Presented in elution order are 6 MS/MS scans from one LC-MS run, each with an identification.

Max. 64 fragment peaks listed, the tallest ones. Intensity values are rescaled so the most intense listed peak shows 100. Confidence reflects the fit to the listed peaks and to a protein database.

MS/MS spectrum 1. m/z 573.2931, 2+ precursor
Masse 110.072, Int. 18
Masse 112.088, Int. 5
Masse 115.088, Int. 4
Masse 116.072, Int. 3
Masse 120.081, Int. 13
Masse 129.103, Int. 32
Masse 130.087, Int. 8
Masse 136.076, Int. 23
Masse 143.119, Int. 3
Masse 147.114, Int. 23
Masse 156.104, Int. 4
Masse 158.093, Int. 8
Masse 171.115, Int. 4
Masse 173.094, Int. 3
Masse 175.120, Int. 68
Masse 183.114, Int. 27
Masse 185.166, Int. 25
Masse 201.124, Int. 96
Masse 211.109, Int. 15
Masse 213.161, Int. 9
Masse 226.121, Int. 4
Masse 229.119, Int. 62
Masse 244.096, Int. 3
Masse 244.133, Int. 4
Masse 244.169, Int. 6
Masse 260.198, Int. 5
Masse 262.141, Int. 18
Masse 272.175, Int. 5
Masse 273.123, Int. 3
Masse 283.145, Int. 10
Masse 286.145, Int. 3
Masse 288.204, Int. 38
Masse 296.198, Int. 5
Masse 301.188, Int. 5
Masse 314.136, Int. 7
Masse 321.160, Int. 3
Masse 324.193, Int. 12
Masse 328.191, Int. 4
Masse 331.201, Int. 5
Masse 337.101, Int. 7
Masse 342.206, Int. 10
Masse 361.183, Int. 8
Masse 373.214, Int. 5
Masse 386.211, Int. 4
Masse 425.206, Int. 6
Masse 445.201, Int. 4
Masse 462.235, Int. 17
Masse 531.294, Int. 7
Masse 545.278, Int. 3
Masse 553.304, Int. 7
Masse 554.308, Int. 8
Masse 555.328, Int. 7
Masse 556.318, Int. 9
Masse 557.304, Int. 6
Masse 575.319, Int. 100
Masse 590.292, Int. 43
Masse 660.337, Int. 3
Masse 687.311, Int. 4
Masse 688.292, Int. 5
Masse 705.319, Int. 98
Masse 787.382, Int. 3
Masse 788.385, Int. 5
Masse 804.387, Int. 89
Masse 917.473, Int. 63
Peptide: EVIVDQTGER [almost certain]
Precursor error: -0.7 ppm | Residues whose order the peaks leave open: E1-V2, G8-E9
Ions assigned:
Imm-R-NH3: 112.088
y_1-NH3: 158.093
y_1: 175.120
internal VI-CO: 185.166
a_2: 201.124
b_2-H2O: 211.109
internal VI: 213.161
b_2: 229.119
internal DQ: 244.096
b_3-H2O: 324.193
internal IVD: 328.191
b_3: 342.206
y_3: 361.183
y_4-NH3: 445.201
y_4: 462.235
y_5: 590.292
y_6-H2O: 687.311
y_6-NH3: 688.292
y_6: 705.319
y_7: 804.387
y_8: 917.473

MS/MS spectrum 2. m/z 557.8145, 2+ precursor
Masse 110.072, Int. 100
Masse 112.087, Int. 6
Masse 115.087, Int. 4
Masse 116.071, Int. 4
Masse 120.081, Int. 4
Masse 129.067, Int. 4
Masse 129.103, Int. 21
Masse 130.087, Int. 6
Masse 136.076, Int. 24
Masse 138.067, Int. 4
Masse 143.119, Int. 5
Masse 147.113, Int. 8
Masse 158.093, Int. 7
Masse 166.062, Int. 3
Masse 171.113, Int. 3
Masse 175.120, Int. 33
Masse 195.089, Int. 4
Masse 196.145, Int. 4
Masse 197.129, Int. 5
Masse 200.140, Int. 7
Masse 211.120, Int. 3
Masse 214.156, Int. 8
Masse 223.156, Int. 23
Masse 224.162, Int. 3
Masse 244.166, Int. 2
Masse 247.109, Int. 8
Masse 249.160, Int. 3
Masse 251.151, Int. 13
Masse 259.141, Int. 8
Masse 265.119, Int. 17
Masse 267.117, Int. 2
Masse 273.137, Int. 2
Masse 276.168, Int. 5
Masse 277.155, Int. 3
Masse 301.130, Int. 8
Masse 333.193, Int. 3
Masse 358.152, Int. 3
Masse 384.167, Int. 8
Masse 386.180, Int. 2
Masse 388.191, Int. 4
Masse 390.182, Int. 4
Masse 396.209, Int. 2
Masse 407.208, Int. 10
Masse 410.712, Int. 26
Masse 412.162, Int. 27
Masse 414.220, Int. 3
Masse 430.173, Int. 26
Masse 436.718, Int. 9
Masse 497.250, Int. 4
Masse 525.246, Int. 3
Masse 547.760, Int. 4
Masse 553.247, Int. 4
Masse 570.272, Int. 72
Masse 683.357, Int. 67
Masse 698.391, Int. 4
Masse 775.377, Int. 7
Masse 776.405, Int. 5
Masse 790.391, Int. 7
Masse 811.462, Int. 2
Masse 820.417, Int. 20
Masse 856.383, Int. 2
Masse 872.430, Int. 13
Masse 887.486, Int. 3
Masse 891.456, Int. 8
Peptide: RAVELELER [highly likely]
Precursor error: +0.2 ppm | Residues whose order the peaks leave open: R1-A2, V3-E6
Ions assigned:
Imm-R-NH3: 112.087
y_1-NH3: 158.093
y_1: 175.120
b_2-NH3: 211.120
b_5-H2O²⁺: 276.168
b_6: 698.391
b_7: 811.462
y_7: 887.486
Further peaks fit a co-eluting peptide: EYHIYMTR, charge 2, m/z 556.76; its peaks: y_3 407.208, b_3 430.173, y_4 570.272, y_5 683.357, y_6 820.417

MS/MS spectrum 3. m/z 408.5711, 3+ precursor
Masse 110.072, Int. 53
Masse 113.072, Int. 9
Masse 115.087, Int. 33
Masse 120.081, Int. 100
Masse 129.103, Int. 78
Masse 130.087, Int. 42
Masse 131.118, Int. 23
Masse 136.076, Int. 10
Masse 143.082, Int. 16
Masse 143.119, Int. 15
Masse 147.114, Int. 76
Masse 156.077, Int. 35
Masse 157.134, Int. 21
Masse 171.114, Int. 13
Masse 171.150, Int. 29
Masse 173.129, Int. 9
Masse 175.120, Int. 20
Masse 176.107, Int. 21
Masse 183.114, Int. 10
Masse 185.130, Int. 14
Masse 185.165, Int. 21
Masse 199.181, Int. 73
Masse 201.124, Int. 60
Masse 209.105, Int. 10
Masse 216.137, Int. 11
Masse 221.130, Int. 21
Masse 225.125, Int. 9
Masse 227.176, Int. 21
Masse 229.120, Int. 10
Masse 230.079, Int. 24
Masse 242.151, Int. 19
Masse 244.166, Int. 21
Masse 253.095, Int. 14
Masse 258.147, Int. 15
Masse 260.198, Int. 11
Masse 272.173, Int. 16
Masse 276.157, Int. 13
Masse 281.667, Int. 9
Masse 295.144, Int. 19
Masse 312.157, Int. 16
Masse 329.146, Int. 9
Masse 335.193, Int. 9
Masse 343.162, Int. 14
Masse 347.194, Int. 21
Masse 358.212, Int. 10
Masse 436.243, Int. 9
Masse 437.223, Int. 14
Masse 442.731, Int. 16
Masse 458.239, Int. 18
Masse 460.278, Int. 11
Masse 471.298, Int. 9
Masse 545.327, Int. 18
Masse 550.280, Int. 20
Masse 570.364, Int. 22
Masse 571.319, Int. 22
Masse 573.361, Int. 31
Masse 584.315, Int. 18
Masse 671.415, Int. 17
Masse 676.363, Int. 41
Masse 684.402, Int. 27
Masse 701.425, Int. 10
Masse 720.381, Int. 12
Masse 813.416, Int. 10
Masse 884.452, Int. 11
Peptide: LILAHDIATEK [almost certain]
Precursor error: -0.5 ppm | Residues whose order the peaks leave open: H5-T9
Ions assigned:
Imm-H: 110.072
y_1-H2O: 129.103
y_1-NH3: 130.087
y_1: 147.114
a_2: 199.181
b_2: 227.176
y_2-H2O: 258.147
y_2: 276.157
y_8²⁺: 442.731
y_7: 813.416
y_8: 884.452

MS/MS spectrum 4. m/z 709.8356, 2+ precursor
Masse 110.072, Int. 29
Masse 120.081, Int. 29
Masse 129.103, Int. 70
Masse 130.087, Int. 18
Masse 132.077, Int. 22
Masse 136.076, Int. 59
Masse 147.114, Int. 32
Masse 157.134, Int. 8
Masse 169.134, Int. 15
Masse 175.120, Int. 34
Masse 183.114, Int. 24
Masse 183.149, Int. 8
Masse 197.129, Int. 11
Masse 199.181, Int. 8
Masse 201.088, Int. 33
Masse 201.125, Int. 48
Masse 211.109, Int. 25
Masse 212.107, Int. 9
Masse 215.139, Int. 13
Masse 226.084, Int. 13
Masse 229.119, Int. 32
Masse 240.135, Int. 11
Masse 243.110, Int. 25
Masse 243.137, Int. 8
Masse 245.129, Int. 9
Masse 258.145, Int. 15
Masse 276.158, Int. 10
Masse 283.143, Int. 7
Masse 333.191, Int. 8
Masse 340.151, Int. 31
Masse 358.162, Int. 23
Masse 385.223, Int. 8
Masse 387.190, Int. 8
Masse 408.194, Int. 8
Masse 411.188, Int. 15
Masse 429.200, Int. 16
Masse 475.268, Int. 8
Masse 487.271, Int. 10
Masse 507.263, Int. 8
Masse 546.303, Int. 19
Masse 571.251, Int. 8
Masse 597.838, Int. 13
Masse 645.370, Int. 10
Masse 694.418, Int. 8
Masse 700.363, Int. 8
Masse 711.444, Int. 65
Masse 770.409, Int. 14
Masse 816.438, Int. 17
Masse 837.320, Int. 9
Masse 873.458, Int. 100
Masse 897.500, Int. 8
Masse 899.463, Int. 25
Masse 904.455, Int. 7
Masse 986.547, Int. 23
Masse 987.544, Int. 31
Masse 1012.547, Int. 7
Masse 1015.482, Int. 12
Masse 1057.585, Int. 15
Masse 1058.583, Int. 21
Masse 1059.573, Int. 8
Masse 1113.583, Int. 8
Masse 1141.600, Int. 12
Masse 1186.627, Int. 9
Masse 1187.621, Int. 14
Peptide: NQLETYVYNM[+15.9949]K [highly likely]
Precursor error: +1.3 ppm | Residues whose order the peaks leave open: N1-Q2, L3-V7, N9-M10
Ions assigned:
y_1-H2O: 129.103
y_1-NH3: 130.087
Imm-Y: 136.076
y_1: 147.114
b_2-NH3: 226.084
b_2: 243.110
y_3: 408.194
y_4: 571.251

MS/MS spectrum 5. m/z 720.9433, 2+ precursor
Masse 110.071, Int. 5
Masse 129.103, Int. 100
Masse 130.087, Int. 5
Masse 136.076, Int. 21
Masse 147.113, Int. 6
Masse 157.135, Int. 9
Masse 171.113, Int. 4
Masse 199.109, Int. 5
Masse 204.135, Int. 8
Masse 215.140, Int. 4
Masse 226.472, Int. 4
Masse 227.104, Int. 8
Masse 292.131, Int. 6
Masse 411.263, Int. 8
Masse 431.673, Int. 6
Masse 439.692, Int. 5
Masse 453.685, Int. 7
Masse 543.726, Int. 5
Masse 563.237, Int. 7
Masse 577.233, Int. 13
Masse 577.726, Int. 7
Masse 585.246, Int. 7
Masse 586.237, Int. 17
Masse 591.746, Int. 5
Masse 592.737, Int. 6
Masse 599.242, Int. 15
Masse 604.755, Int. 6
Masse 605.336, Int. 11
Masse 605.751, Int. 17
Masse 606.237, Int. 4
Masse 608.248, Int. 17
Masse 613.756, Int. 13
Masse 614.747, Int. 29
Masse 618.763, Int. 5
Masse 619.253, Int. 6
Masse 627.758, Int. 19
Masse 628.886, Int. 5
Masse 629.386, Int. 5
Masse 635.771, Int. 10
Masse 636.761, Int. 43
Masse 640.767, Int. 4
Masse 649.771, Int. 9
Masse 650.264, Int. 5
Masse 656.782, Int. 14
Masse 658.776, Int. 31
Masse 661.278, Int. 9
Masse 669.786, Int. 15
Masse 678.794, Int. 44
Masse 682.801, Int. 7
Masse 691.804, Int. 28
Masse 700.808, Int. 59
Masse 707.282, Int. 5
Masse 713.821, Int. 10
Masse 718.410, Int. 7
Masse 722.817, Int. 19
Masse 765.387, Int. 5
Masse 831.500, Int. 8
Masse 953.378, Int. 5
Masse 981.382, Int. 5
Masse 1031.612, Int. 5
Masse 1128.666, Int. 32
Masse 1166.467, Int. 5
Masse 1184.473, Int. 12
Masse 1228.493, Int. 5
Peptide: AIKPTVLIGTSGVGK [highly likely]
Precursor error: +0.6 ppm | Residues whose order the peaks leave open: A1-I2, T5-V6, I8-V13
Ions assigned:
y_1-H2O: 129.103
y_1-NH3: 130.087
y_1: 147.113
a_2: 157.135
y_2: 204.135
y_13²⁺: 628.886
y_13²⁺ M+1: 629.386
y_8: 718.410
y_9: 831.500
y_11: 1031.612
y_12: 1128.666

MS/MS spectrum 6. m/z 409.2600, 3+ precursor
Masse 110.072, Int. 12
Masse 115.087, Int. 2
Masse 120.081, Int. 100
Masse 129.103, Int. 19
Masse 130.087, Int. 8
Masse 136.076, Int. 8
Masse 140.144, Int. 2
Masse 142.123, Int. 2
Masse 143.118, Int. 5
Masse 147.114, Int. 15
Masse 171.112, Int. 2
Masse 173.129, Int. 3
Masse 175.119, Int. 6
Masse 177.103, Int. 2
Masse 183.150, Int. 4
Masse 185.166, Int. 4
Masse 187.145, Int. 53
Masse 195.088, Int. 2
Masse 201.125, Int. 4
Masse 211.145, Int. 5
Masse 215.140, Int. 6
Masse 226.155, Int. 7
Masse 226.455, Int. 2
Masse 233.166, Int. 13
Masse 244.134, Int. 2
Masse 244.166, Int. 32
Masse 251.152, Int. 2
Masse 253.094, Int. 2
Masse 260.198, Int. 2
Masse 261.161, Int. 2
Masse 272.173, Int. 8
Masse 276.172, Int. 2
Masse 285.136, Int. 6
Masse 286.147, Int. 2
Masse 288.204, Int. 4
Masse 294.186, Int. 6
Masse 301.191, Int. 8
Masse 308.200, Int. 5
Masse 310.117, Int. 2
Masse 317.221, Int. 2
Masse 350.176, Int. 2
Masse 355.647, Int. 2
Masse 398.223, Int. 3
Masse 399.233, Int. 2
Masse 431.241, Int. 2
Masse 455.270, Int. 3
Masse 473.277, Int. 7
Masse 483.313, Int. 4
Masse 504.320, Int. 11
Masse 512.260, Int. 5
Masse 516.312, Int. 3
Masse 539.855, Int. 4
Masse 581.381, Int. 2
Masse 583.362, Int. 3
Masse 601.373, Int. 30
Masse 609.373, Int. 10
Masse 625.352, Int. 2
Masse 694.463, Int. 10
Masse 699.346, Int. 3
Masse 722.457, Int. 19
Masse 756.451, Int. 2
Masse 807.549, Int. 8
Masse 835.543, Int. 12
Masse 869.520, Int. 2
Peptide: FLERPLLLPK [almost certain]
Precursor error: -1.0 ppm | Residues whose order the peaks leave open: E3-L6
Ions assigned:
Imm-F: 120.081
y_1-H2O: 129.103
y_1-NH3: 130.087
y_1: 147.114
y_2-H2O: 226.155
a_2: 233.166
y_2: 244.166
b_2: 261.161
y_8²⁺: 483.313
y_9²⁺: 539.855
b_5-H2O: 625.352
b_6: 756.451

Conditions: enzyme=trypsin. Ions fragmented via HCD.